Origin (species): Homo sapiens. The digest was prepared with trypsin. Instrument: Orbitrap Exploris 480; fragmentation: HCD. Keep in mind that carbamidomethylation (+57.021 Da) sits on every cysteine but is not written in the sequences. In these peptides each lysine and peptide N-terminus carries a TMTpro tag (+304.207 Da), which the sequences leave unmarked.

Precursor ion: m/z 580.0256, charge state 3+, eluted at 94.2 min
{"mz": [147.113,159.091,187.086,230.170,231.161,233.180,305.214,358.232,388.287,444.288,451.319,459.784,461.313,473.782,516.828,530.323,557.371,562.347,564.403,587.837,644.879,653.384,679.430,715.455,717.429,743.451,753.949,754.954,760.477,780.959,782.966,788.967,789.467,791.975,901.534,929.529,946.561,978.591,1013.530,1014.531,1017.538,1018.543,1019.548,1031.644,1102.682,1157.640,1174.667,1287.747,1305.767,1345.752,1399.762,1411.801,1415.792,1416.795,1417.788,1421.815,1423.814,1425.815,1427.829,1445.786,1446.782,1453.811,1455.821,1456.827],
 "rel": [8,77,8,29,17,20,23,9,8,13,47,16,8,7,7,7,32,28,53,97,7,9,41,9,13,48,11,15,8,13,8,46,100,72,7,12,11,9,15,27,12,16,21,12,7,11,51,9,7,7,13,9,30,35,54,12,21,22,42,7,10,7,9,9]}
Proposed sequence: RLWWLDLK
Posterior probability: 99%
Other contenders: none in contention
Formula: C72[13C]14H134N16[15N]4O17; Monoisotopic mass: 1737.0587 Da; Precursor error: -2.1 ppm; Bond coverage: 6 of 7; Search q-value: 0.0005; From protein: Hemopexin (HPX, P02790); Residues: 379-386; Protein's organism: Homo sapiens
Interpreted peaks:
- imm. W, 159.091
- b1(2+), 231.161
- whole tag, 305.214
- y1, 451.319
- b1, 461.313
- b4(2+), 473.782
- b5(2+), 530.323
- b2-NH3, 557.371
- y2, 564.403
- b6(2+), 587.837
- y3, 679.430
- b3-NH3, 743.451
- b3, 760.477
- b4-NH3, 929.529
- b4, 946.561
- y5, 978.591
- b6-NH3, 1157.640
- b6, 1174.667
- b7, 1287.747